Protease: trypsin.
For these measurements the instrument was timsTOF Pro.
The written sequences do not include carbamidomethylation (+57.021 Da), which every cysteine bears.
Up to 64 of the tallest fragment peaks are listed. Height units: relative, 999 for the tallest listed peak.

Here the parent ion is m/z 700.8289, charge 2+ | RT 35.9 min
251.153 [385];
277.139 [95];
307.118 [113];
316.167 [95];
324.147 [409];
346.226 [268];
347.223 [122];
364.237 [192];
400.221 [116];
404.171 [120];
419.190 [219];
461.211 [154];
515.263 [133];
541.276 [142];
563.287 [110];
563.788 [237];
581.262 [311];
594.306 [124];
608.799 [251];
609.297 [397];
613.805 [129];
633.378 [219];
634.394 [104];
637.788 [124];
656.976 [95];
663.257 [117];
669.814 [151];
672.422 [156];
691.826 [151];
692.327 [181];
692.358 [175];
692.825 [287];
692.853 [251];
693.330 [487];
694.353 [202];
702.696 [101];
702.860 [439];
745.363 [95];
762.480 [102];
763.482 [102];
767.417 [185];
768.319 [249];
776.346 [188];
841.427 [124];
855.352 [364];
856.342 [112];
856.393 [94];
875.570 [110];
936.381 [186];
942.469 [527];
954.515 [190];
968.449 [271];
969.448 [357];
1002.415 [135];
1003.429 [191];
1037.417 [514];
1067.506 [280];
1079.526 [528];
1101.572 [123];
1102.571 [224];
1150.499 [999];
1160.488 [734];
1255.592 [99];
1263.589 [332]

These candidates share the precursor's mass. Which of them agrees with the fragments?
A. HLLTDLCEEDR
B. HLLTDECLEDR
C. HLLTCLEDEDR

Best fit: C

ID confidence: 99%
Peak assignments: b2 251.153 | b3-H2O 346.226 | b3 364.237 | y3 419.190 | y5 663.257 | prec-H2O^2 691.826 | prec-NH3^2 692.327 | prec-NH3^2 M+1 692.825 | y6 776.346 | y7 936.381 | y8 1037.417 | y9 1150.499 | y10 1263.589